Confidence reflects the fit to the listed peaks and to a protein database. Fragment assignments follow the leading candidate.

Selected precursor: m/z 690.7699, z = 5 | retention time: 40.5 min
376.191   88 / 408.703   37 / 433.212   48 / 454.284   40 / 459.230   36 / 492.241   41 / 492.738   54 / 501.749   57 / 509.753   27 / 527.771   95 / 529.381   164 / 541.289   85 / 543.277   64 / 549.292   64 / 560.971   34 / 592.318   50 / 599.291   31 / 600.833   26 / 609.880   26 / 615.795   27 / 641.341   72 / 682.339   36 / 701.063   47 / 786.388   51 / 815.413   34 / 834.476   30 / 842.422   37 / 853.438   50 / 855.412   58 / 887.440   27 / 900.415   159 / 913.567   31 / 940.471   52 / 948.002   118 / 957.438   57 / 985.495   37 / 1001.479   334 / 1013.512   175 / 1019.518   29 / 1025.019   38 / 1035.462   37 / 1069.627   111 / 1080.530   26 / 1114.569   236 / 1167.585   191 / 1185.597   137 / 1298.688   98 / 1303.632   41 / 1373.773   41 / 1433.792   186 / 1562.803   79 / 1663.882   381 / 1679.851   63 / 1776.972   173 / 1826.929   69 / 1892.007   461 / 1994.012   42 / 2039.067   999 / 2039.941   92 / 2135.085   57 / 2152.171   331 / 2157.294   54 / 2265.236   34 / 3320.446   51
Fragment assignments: 376.191 internal-IFD; 527.771 b11-NH3^2; 529.381 y4; 641.341 b13-NH3^2; 1167.585 b12-H2O; 1185.597 b12; 1298.688 b13; 1433.792 y12; 1663.882 y14; 1776.972 y15; 1892.007 y16; 2039.067 y17; 2152.171 y18; 2265.236 y19
Candidate: AITPPHPASQANIIFDITEGNLRDSFDIIKR, fairly confident, 90%
Mods: none
Formula: C154H245N43O47
Theoretical neutral mass: 3448.8103 Da
Precursor error: +0.8 ppm
Share of listed intensity explained: 52%
Bond coverage: 8 of 30
Source protein: Fibulin-1 (FBLN1, P23142)
Residues: 620-650
Observed mass: 3448.813 Da
Residues whose order the peaks leave open: A1-N12, T18-E19, G20-D27, I28-R31

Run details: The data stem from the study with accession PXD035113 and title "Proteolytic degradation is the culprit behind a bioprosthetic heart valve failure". Organism(s): Homo sapiens. For digestion, trypsin was used. Note that the instrument was maXis.